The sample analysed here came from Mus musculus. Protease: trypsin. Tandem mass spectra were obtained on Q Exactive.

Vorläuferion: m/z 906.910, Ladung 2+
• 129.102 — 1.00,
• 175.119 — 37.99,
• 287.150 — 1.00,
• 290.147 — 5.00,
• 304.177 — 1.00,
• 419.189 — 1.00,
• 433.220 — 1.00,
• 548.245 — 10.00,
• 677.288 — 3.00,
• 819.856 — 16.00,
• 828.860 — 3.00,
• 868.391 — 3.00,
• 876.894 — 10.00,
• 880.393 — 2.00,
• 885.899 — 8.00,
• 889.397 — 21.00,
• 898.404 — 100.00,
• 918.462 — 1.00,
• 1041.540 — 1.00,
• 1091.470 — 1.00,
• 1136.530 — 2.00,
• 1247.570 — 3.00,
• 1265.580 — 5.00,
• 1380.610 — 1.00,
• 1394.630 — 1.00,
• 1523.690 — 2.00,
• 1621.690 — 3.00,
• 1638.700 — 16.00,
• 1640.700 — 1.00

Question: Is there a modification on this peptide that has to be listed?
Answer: Negative.

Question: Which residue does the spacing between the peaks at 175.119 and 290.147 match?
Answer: It works out to 115.028, which fits aspartate (D) (residue mass 115.027).

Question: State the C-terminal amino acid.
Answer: Arginine [R].

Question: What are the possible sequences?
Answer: FREDEGFVREEEDR
Certainty: 99%

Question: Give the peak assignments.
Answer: p-NH3(2+) 898.404, y1 175.119, b13(2+) 819.856, b13 1638.700, b4 548.245, y2 290.147, b10 1265.580, b5 677.288, b10-H2O 1247.570, b13-NH3 1621.690, b9 1136.530, b12 1523.690, b2-NH3 287.150, b2 304.177, y3 419.189, b3 433.220, y11 1380.610, b11 1394.630

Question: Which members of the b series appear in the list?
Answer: b2, b3, b4, b5, b9, b10, b11, b12 and b13.

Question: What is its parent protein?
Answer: Potassium voltage-gated channel subfamily A member 4 (Kcna4, Q61423), residues 270 to 283.

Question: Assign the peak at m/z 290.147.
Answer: m/z 290.147 is due to y2, that is, the last 2 residues (DR), charge 1+.

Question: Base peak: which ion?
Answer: The signal at m/z 898.404 is annotated p-NH3(2+): the whole peptide after loss of ammonia.